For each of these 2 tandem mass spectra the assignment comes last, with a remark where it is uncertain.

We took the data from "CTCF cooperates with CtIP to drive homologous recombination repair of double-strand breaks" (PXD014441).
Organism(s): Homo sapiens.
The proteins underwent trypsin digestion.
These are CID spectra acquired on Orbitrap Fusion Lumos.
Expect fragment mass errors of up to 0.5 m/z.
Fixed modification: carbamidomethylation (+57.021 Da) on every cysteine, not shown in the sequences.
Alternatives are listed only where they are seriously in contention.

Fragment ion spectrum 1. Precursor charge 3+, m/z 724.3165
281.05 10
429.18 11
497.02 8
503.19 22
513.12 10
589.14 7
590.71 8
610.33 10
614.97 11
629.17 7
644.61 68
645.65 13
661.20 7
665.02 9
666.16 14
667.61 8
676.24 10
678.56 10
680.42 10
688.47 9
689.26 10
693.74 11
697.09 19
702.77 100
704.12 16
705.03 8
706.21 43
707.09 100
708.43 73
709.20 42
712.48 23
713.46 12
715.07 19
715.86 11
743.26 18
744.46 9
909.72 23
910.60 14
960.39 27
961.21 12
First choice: (+27.99)-SHTGERPFQCSLCSYASR, speculative, 30%
Fragment ions: 614.97 = b10^2; 706.21 = b12-H2O^2 or b12-NH3^2; 715.07 = b12^2; 743.26 = y6; 909.72 = y15^2; 960.39 = y16^2

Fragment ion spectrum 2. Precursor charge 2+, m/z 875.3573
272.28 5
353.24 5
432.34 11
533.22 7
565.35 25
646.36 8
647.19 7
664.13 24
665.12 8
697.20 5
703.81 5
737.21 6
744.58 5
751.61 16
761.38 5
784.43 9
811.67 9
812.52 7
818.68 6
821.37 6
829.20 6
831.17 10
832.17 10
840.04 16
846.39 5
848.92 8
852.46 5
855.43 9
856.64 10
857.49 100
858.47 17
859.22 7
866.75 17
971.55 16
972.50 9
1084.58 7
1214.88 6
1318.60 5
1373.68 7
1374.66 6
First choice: TFQCELCS(+27.99)YTCPR, fair, 80%; TFQCELCSYT(+27.99)CPR, speculative, 5%
The fragments leave the site open.
Fragment ions under the best match: 272.28 = y2; 432.34 = y3; 751.61 = y11^2; 761.38 = b6-H2O; 866.75 = precursor-H2O^2; 971.55 = y7; 972.50 = y7 isotope; 1084.58 = y8; 1318.60 = b10; 1373.68 = y10; 1374.66 = y10 isotope